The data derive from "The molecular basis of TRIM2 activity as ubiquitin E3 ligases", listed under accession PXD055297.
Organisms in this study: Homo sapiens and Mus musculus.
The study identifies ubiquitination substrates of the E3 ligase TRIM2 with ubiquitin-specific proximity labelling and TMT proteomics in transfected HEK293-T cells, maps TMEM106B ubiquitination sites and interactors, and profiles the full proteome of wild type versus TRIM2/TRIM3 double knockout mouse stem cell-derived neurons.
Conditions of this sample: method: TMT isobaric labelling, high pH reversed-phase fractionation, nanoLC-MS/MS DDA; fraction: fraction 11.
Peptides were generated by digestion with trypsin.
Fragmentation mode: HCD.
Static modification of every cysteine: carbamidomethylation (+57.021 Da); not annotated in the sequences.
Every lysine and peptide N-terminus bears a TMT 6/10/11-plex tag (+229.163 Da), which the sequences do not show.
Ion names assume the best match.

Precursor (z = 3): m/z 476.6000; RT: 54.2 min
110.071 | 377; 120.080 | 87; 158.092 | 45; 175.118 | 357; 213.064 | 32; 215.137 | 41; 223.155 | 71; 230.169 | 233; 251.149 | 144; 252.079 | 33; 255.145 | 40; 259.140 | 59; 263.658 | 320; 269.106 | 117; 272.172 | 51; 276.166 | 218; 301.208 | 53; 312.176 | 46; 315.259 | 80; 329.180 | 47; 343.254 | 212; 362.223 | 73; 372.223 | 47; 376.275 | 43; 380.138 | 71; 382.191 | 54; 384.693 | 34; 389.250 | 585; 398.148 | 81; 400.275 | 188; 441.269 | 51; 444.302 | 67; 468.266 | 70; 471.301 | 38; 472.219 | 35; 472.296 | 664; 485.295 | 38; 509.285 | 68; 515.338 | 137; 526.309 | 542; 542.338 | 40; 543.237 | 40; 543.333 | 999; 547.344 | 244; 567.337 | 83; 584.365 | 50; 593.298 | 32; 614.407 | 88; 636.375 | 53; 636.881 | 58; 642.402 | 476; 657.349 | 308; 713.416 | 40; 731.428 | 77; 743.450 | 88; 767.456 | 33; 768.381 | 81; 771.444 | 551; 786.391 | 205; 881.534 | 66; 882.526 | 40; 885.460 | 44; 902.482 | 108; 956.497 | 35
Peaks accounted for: 175.12 -> y1+, 276.17 -> y2+, 389.25 -> y3+, 526.31 -> y4+, 263.66 -> y4++, 657.35 -> y5+, 329.18 -> y5++, 786.39 -> y6+, 885.46 -> y7+, 956.50 -> y8+, 343.25 -> b1+, 472.30 -> b2+, 543.33 -> b3+, 642.40 -> b4+, 771.44 -> b5+, 902.48 -> b6+, 158.09 -> y1-NH3+, 259.14 -> y2-NH3+, 372.22 -> y3-NH3+, 509.29 -> y4-NH3+, 255.15 -> y4-NH3++, 768.38 -> y6-H2O+, 384.69 -> y6-H2O++, 315.26 -> a1+, 444.30 -> a2+, 515.34 -> a3+, 614.41 -> a4+, 743.45 -> a5+, 215.14 -> int LT, 223.16 -> int HL-CO, 251.15 -> int HL, 269.11 -> int MH, 380.14 -> int EMH-H2O, 382.19 -> int MHL, 398.15 -> int EMH, 110.07 -> immonium H, 230.17 -> whole tag
Assignment: IEAVEMHLTR
ID confidence: confident
Close rivals: n/a
Elemental formula: C59[13C]4H107N16[15N]O18S
Calculated mass: 1426.7805 Da
Error: -1.6 ppm
Explained intensity: 82%
Bond coverage: 9 of 9
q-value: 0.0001
Order not shown by the fragments: none